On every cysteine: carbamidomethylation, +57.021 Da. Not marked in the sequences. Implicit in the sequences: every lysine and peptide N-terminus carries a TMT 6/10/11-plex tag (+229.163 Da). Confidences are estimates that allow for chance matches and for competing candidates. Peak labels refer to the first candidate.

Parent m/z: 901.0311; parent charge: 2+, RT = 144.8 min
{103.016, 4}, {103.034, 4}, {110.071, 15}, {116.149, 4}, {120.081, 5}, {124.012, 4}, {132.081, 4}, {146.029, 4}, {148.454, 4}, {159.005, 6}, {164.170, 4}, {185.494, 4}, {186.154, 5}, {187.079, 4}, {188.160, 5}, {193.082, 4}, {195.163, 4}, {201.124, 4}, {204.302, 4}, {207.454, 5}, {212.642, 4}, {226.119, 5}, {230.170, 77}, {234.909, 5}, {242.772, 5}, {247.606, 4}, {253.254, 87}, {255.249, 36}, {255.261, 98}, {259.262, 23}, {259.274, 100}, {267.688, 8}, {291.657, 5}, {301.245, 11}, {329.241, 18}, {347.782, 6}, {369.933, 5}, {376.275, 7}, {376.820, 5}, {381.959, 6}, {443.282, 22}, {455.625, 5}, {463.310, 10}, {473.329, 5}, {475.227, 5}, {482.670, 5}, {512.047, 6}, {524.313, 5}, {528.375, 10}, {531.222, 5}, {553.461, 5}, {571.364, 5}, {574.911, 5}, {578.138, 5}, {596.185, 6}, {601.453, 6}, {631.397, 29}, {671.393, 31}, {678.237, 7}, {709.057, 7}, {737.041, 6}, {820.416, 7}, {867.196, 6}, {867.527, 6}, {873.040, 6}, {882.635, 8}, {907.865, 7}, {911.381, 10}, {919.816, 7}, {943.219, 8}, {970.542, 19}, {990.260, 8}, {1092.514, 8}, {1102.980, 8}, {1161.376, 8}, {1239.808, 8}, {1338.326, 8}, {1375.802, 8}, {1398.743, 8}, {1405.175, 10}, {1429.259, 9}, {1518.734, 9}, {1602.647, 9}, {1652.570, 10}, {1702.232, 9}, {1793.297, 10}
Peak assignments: 376.275 -> y1+ +K; 463.310 -> y2+ +S; 631.397 -> y4+ +PA; 329.241 -> b1+ +V; 443.282 -> b2+ +N; 671.393 -> b4+ +ID; 970.542 -> b7+ +LDA; 301.245 -> a1+; 528.375 -> a3+; 230.170 -> whole tag
Best candidate: VNIDLDALSPASK (confidence 99%)
Monoisotopic mass: 1800.0399 Da
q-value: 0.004
Species: Mytilus galloprovincialis
Precursor neutral mass: 1800.048 Da
Order not fixed by the main ion series: I3-D4, L5-A7, L8-S9, P10-A11

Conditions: The origin of the sample is Mytilus galloprovincialis. Recorded for this sample: run type: fraction series; material: hemocytes; tmt mix: 5 control and 5 Vibrio splendidus infected pools; fraction: high pH fraction 6. Digestion of the proteins employed trypsin. The instrument used was LTQ Orbitrap Elite.